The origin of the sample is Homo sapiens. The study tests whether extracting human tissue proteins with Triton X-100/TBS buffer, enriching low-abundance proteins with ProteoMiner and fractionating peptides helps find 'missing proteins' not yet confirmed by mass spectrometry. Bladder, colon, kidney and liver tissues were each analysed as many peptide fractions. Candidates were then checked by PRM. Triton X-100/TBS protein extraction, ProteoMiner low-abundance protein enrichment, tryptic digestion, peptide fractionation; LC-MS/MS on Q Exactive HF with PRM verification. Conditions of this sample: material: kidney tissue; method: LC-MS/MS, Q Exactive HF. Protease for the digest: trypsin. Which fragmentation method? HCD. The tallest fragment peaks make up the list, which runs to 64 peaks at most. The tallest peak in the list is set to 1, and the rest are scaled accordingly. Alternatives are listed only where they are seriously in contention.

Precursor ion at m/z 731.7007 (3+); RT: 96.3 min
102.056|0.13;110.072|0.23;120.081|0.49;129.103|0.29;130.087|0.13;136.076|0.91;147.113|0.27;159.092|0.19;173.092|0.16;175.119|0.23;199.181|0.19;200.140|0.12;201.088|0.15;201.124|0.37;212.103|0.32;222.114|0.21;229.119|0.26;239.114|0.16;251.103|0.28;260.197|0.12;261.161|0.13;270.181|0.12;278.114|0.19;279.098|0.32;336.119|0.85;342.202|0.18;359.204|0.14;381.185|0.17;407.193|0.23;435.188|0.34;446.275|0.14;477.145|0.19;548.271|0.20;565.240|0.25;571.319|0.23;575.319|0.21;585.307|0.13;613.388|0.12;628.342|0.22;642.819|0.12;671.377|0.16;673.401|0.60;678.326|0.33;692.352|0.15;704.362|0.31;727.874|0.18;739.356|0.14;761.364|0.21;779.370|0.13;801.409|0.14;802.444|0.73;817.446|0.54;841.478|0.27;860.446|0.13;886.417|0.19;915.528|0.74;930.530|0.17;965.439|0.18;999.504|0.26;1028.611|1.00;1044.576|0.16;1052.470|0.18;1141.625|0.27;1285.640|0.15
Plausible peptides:
  HTYYLTADSPNILEEWIK [99%]
Modified residues: none
Molecular formula: C102H149N23O31
Precursor error: +0.6 ppm
Taxon: Homo sapiens
Precursor neutral mass: 2192.080 Da
Ion assignments: 147.113 = y1, 260.197 = y2, 446.275 = y3, 575.319 = y4, 704.362 = y5, 817.446 = y6, 930.530 = y7, 1044.576 = y8, 1141.625 = y9, 571.319 = y9^2+, 239.114 = b2, 565.240 = b4, 678.326 = b5, 779.370 = b6, 965.439 = b8, 1052.470 = b9, 129.103 = y1-18, 130.087 = y1-17, 761.364 = b6-18, 381.185 = b6-18^2+, 102.056 = immonium E, 110.072 = immonium H, 136.076 = immonium Y, 159.092 = immonium W